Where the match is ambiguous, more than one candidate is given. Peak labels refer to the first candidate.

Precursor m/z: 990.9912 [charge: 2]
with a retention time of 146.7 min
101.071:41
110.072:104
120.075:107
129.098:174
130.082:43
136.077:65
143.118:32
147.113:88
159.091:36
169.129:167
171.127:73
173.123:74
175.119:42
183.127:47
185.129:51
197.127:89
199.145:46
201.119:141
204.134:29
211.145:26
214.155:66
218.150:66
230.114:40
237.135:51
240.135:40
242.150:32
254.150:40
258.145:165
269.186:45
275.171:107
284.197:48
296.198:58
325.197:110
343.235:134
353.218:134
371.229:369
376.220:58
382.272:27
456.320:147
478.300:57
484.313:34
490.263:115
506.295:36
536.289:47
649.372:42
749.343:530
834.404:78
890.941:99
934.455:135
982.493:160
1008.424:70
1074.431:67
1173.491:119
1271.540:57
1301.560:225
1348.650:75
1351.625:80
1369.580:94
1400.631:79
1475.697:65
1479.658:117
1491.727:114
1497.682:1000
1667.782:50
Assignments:
y1	147.113
y2	218.150
y3	275.171
y4	376.220
y5	490.263
y10	1074.431
y11	1173.491
y13	1301.560
y14	1400.631
y15	1497.682
y15++	749.343
y17	1667.782
y17++	834.404
y18++	890.941
y19++	934.455
b4	371.229
b5	484.313
b15	1491.727
y3-NH3	258.145
y15-H2O	1479.658
b3-H2O	296.198
b4-H2O	353.218
a4	343.235
a5	456.320
prec-NH3++	982.493
int(PV)	197.127
int(LP)	211.145
int(TGA)	230.114
int(PVG)	254.150
int(LGL)	284.197
Putative peptide: ISLGLPVGAVINC(+45.99)ADNTGAK with a sodium ion in place of a proton (+21.982 Da); the site is not settled
Posterior probability: 90%
Source protein: Large ribosomal subunit protein uL14 (RPL23, A0A8V0ZNU5); Protein positions: 16-35

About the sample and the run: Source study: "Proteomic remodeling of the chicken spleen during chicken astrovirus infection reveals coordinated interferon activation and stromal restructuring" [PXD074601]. The specimen is from Gallus gallus. Recorded for this sample: strain: specific-pathogen-free White Leghorn; material: spleen; time: 4 days post-infection. Digestion enzyme: trypsin. The instrument was Q Exactive.